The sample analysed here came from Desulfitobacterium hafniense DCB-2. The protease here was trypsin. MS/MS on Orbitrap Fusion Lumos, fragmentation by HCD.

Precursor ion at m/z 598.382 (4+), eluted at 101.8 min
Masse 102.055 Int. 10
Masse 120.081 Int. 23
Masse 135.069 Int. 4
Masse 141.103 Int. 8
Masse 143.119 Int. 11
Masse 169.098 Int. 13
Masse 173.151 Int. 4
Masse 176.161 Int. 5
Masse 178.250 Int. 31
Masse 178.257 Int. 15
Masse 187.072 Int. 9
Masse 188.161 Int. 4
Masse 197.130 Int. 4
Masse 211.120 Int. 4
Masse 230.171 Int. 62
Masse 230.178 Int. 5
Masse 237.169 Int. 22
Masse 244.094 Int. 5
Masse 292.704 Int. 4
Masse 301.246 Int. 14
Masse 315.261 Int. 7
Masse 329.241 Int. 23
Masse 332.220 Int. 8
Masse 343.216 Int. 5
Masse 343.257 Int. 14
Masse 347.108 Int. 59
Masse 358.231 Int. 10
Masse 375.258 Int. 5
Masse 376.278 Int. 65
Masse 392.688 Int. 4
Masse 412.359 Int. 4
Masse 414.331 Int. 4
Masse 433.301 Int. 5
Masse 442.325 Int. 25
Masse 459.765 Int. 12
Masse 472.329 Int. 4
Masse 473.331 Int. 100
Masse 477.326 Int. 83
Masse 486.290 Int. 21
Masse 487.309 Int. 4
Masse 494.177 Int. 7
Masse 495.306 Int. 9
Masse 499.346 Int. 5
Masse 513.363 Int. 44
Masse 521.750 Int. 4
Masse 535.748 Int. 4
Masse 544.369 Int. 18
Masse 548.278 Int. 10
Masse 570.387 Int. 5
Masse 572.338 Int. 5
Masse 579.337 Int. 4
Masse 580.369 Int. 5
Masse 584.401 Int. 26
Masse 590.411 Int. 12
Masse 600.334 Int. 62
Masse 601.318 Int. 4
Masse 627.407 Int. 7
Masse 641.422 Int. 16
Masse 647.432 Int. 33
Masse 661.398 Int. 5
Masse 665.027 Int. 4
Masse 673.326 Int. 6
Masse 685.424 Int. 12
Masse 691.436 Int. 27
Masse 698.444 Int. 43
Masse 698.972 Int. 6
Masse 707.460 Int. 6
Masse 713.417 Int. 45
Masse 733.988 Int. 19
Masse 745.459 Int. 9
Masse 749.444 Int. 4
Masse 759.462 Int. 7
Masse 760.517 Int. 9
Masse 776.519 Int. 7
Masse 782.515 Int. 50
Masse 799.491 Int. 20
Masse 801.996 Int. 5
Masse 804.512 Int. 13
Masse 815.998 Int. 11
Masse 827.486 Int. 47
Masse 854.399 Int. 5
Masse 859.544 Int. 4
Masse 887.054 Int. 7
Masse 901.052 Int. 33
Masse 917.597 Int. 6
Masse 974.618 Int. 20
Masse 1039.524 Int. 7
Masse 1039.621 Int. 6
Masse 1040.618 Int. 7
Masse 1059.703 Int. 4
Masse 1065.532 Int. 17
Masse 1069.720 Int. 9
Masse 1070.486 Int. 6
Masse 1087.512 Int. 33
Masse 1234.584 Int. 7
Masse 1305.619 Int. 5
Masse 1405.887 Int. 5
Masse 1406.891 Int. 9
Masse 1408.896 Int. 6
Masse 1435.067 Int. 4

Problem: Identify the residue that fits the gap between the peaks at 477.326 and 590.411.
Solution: Subtraction gives 113.085, which matches the residue mass of leucine or isoleucine (L/I) (113.084).

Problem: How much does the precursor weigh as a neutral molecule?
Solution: 2389.499 Da, where the mass equals 4 times (m/z − 1.00728).

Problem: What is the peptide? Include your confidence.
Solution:
  [+229.1629]-VIAAGGEPAVARPVLLGITK[+229.1629], 0.99

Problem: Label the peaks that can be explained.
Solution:
| m/z | ion |
|---|---|
| 376.278 | y1+ +K[+229.1629] |
| 477.326 | y2+ +T |
| 590.411 | y3+ +I |
| 647.432 | y4+ +G |
| 760.517 | y5+ +L |
| 1069.720 | y8+ +PVL |
| 733.988 | y12++ |
| 782.515 | y13++ +P |
| 329.241 | b1+ +[+229.1629]-V |
| 442.325 | b2+ +I |
| 513.363 | b3+ +A |
| 584.401 | b4+ +A |
| 641.422 | b5+ +G |
| 698.444 | b6+ +G |
| 827.486 | b7+ +E |
| 661.398 | b12++ |
| 759.462 | b14++ +PV |
| 815.998 | b15++ +L |
| 901.052 | b17++ +LG |
| 301.246 | a1+ |
| 414.331 | a2+ |
| 799.491 | a7+ |
| 244.094 | GGE internal |
| 495.306 | PAVAR internal |
| 102.055 | imm E |
| 230.171 | intact tag |

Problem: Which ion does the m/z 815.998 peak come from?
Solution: The signal at m/z 815.998 is annotated b15++: the first 15 residues (VIAAGGEPAVARPVL), charge 2+.

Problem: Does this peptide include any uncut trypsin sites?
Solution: No.

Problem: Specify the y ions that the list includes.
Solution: y1, y2, y3, y4, y5, y8, y12 and y13.